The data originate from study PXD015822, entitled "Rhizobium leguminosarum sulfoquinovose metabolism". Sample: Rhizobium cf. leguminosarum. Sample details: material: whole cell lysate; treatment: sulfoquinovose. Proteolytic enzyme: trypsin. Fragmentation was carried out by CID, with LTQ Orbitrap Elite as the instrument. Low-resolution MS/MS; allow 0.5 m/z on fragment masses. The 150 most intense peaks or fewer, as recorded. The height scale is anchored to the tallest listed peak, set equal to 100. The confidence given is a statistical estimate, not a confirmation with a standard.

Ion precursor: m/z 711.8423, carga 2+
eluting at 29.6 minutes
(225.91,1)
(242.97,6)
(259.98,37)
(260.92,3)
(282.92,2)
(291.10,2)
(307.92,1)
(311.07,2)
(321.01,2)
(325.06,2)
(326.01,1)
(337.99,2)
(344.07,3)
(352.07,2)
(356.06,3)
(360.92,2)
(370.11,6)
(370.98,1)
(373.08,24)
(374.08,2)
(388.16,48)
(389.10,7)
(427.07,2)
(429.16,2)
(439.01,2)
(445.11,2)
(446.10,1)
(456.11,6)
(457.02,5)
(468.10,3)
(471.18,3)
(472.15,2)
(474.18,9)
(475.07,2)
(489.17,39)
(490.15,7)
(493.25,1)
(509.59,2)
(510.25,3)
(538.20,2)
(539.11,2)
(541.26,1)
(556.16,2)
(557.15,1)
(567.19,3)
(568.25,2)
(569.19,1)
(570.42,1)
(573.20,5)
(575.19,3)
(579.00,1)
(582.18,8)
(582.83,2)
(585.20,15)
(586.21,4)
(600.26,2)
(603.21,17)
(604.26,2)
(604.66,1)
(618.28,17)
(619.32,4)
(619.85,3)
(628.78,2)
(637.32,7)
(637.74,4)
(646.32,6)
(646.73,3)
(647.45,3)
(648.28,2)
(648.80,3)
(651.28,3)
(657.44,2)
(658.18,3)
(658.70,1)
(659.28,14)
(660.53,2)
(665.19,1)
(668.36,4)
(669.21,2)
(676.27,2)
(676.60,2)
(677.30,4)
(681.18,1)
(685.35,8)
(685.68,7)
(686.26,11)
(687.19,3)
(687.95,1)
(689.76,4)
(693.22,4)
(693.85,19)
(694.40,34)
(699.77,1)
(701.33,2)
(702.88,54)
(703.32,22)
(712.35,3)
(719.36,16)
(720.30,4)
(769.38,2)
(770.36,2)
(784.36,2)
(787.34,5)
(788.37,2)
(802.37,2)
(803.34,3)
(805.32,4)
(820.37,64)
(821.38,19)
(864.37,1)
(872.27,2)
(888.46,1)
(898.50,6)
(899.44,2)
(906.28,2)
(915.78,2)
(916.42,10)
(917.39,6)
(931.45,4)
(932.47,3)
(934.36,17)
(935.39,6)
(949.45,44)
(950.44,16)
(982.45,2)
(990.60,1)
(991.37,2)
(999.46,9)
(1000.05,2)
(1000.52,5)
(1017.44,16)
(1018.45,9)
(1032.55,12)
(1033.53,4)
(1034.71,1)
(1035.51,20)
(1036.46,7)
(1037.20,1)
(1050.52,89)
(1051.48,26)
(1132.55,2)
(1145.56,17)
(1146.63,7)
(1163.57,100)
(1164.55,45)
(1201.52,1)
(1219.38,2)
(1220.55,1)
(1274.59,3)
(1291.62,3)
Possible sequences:
  MQLTETTETPSGK - 99%
Modifications: none; Formula: C58H99N15O24S; Monoisotopic mass: 1421.6708 Da; Explained intensity: 71%; Cleavages seen: 10 of 12; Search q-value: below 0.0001; Observed mass: 1421.670 Da
Matched peaks: b2-NH3 (242.97) | b2 (259.98) | y3 (291.10) | b3-NH3 (356.06) | b3 (373.08) | b3 M+1 (374.08) | y4 (388.16) | y4 M+1 (389.10) | b4-H2O (456.11) | y5-H2O (471.18) | b4 (474.18) | b4 M+1 (475.07) | y5 (489.17) | y5 M+1 (490.15) | a5 (575.19) | b5-H2O (585.20) | y6-H2O (600.26) | b5 (603.21) | b5 M+1 (604.26) | y6 (618.28) | y6 M+1 (619.32) | y12++ (646.32) | b6-H2O (686.26) | prec-H2O++ (702.88) | y7 (719.36) | y7 M+1 (720.30) | b7-H2O (787.34) | y8-H2O (802.37) | y8-NH3 (803.34) | b7 (805.32) | y8 (820.37) | y8 M+1 (821.38) | b8-H2O (916.42) | y9-H2O (931.45) | b8 (934.36) | b8 M+1 (935.39) | y9 (949.45) | y9 M+1 (950.44) | b9-H2O (1017.44) | b9 (1035.51) | b9 M+1 (1036.46) | y10 (1050.52) | y10 M+1 (1051.48) | y11-H2O (1145.56) | y11-H2O M+1 (1146.63) | y11 (1163.57) | y11 M+1 (1164.55) | y12-NH3 (1274.59) | y12 (1291.62)